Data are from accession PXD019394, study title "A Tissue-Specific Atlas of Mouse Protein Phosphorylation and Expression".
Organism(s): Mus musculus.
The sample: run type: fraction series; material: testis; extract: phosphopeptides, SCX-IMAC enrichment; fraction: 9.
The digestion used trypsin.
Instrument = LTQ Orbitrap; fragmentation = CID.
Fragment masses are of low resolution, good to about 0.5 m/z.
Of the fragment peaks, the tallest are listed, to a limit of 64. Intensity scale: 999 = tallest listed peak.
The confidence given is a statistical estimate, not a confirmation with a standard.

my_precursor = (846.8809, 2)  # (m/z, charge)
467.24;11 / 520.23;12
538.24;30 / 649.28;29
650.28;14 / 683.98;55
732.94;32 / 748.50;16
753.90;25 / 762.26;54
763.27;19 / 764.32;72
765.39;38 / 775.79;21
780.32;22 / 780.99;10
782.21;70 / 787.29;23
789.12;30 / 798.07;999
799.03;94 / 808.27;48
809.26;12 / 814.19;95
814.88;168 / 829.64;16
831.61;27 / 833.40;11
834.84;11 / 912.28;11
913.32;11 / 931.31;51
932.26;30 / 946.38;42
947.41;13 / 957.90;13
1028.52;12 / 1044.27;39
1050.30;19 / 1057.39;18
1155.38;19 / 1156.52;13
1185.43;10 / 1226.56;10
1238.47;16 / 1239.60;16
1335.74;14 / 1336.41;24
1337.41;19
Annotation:
* 538.24 = y4+
* 764.32 = y6+
* 931.31 = y7+
* 1044.27 = y8+
* 1336.41 = y10+
* 732.94 = y11++
* 762.26 = b6+
* 833.40 = y7-H3PO4+
* 946.38 = y8-H3PO4+
* 1238.47 = y10-H3PO4+
* 683.98 = y11-H3PO4++
* 1057.39 = b9-H3PO4+
* 798.07 = precursor-H3PO4++
* 763.27 = b6+ iso1
* 765.39 = y6+ iso1
* 932.26 = y7+ iso1
* 947.41 = y8-H3PO4+ iso1
* 1337.41 = y10+ iso1
Possible identities:
1. VEKYEIS(+79.97)PEAYER: 99%
Mods: phosphorylation on S7
Formula: C72H110N17O28P
Calculated monoisotopic mass: 1691.7444 Da
Mass error: +1.7 ppm
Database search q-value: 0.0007
Taxon: Mus musculus
Observed mass: 1691.747 Da
Residues whose order the peaks leave open: V1-E2, Y4-E5, P8-E9, A10-R13